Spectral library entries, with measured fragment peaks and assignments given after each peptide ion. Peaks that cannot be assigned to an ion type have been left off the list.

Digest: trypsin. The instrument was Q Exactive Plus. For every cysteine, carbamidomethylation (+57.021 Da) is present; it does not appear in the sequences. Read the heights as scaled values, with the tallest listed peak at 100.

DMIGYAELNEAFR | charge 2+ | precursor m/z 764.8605
136.07	44	imm(Y)
175.12	14	y(1)
219.08	96	a(2)
247.07	89	b(2)
393.23	9	y(3)
636.31	29	y(5)
749.40	40	y(6)
878.43	56	y(7)
949.47	81	y(8)
1112.55	15	y(9)
1169.56	100	y(10)
Est. probability: 99%

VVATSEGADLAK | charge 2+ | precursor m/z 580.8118
129.10	3	y(1)-18
130.09	3	y(1)-17
143.12	1	internal VA-28
145.10	4	internal AT-28
147.11	4	y(1)
171.08	1	internal TS-18
171.11	2	internal VA
171.15	100	a(2)
173.09	5	internal AT
189.09	2	internal TS
199.14	56	b(2)
218.15	5	y(2)
270.18	9	b(3)
272.16	1	internal VAT
331.23	10	y(3)
357.18	1	internal GADL
371.23	2	b(4)
446.26	5	y(4)
472.74	7	y(10)-18^2
517.30	3	y(5)
522.27	4	y(11)-18^2
574.32	15	y(6)
685.36	1	y(7)-18
703.37	9	y(7)
790.39	22	y(8)
891.44	21	y(9)
944.47	8	y(10)-18
962.48	64	y(10)
1061.55	3	y(11)
Est. probability: 99%

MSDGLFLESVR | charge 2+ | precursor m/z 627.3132
175.12	11	y(1)
191.08	10	a(2)
219.08	13	b(2)
260.09	8	internal SDG
361.22	10	y(3)
490.26	27	y(4)
603.34	26	y(5)
750.41	100	y(6)
920.52	31	y(8)
1035.55	33	y(9)
1122.58	30	y(10)
Est. probability: 99%

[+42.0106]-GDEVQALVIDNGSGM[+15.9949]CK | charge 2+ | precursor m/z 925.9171
215.07	9	b(2)
245.08	30	internal DE
299.17	7	internal VQA
307.14	10	y(2)
344.11	87	b(3)
443.18	88	b(4)
571.24	14	b(5)
642.27	100	b(6)
884.33	11	y(8)
933.41	26	y(9)-64
997.41	31	y(9)
1096.48	14	y(10)
1209.57	12	y(11)
Est. probability: 99%

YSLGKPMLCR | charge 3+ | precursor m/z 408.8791
136.08	100	imm(Y)
173.13	16	internal SL-28
175.12	4	y(1)
183.11	1	internal SL-18
186.12	44	internal GK
201.12	6	internal SL
223.11	17	a(2)
251.10	4	b(2)
299.21	1	internal LGK
335.15	2	y(2)
338.67	11	y(5)^2
402.72	3	y(6)^2
431.22	1	y(7)^2
448.23	5	y(3)
487.77	4	y(8)^2
531.28	5	y(9)^2
579.28	6	y(4)
659.31	2	y(5)-17
676.33	81	y(5)
861.44	8	y(7)
Est. probability: 99%